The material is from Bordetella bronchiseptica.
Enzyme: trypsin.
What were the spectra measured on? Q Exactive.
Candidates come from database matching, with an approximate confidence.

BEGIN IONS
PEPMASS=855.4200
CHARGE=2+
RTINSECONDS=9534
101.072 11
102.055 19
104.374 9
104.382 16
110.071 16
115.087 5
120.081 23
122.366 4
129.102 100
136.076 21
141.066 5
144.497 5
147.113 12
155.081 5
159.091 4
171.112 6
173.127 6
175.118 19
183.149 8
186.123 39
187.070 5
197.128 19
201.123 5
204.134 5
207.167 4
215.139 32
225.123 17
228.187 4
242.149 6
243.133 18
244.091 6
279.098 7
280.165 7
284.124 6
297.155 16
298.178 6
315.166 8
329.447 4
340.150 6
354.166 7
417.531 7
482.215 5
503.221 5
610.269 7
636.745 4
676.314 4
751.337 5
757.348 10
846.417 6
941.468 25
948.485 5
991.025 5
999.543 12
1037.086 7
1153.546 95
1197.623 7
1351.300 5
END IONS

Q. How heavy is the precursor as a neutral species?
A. 1708.825 Da, from (m/z − 1.00728) × 2.

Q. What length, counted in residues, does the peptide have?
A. Number of residues: 14.

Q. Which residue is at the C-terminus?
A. R, arginine.

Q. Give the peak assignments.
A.
175.12: y1 +R
482.22: y3 +FC[Carbamidomethyl]
610.27: y4 +Q
757.35: y5 +F
941.47: y7 +AI
1153.55: y9 +PD
243.13: b2 +EL
225.12: b2-H2O
354.17: b3-H2O
102.06: a1
215.14: a2
846.42: precursor-H2O 2+
284.12: int(PDA)
297.16: int(EGK-H2O)
315.17: int(EGK)
101.07: Imm-Q
120.08: Imm-F

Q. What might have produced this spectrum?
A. ELEGKPDAIFQFC[Carbamidomethyl]R 99%

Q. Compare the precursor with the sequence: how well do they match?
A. The theoretical value, m/z 855.4194, yields a relative error of +0.7 ppm.